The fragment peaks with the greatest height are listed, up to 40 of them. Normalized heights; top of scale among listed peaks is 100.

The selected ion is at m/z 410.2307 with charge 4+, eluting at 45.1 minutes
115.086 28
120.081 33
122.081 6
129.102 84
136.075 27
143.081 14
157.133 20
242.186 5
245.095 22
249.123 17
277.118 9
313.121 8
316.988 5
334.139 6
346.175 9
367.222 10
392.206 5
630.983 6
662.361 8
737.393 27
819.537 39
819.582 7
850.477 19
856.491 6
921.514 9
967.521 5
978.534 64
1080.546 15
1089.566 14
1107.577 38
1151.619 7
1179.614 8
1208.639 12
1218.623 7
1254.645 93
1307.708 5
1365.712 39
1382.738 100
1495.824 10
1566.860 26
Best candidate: AAIKFEGAIYRKDVG - 99%
Modifications: none | Molecular formula: C75H120N20O21 | Precursor error: +0.0 ppm | Backbone bonds with an ion: 9 of 14 | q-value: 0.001 | Species: Homo sapiens | Measured neutral mass: 1636.894 Da | Order not fixed by the main ion series: Y10-G15
Annotation: 115.086: a2 | 120.081: imm(F) | 136.075: imm(Y) | 143.081: b2 | 242.186: internal IK | 249.123: internal FE-CO | 277.118: internal FE | 334.139: internal FEG | 737.393: y6 | 850.477: y7 | 921.514: y8 | 978.534: y9 | 1089.566: y10-H2O | 1107.577: y10 | 1254.645: y11 | 1365.712: y12-NH3 | 1382.738: y12 | 1495.824: y13 | 1566.860: y14

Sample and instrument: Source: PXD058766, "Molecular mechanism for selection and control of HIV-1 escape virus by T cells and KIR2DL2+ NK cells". Species in the dataset: Homo sapiens and Human immunodeficiency virus 1. Experimental condition: strain: CD4.221-C*12:02; material: B lymphoblastoid cells; treatment: HIV-1 NL4-3 infection; genotype: virus wild type; time: 3 days post infection; extract: HLA class I peptides (W6/32 immunoprecipitation); fraction: odd fraction pool. Digestion enzyme: none used. Data were collected on Q Exactive HF.